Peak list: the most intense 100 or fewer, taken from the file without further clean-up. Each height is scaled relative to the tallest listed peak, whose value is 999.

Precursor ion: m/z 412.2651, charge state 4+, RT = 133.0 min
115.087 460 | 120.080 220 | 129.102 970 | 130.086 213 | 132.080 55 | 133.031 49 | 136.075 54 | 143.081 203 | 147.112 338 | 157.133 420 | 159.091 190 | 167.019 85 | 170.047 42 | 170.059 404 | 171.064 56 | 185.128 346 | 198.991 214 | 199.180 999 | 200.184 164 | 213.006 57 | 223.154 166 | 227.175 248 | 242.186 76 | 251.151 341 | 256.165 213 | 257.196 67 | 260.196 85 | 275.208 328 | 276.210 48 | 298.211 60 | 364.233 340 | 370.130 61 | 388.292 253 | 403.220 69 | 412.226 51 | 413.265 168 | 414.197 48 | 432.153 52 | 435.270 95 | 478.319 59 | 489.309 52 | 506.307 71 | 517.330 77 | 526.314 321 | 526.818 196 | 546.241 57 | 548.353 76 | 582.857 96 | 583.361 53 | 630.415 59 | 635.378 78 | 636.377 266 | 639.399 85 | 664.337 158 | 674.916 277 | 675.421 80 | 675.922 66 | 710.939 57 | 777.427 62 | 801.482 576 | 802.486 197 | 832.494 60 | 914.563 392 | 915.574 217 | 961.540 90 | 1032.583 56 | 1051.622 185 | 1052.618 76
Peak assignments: y1 +K = 147.11, y2 +K = 275.21, y3 +I = 388.29, y4 +E = 517.33, y5 +I = 630.42, y7 +GN = 801.48, y8 +I = 914.56, y9 +H = 1051.62, y9(2+) = 526.31, y10(2+) +L = 582.86, y11(2+) +L = 639.40, y12(2+) +A = 674.92, b2 +IL = 227.18, b3 +A = 298.21, y1-H2O = 129.10, y1-NH3 = 130.09, y2-H2O = 257.20, a2 = 199.18, int AA-CO = 115.09, int AA = 143.08, int LA-CO = 157.13, int LA = 185.13, int LH-CO = 223.15, int IK = 242.19, int LH = 251.15, int LAA = 256.17, int LLH = 364.23, int GNIE = 414.20, int ALLH = 435.27, a2 13C = 200.18, y2 13C = 276.21, y9(2+) 13C = 526.82, y10(2+) 13C = 583.36, y12(2+) 13C = 675.42, y12(2+) 13C2 = 675.92, y7 13C = 802.49, y8 13C = 915.57, y9 13C = 1052.62
Peptide call: ILAALLHIGNIEIKK
Chance of being right: 0.99
Competing matches: none close
Mods: none; Share of listed intensity explained: 75%; Protein: Myosin-2 (MYO2, P19524); Residues: 337-351; Measured neutral mass: 1645.031 Da; Order not shown by the fragments: G9-N10

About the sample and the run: The sample material stems from Saccharomyces cerevisiae. Sample conditions: material: whole cell lysate, affinity pulldown eluate; medium: YPD; time: mid-exponential phase. For digestion, trypsin was used. For these measurements the instrument was Q Exactive.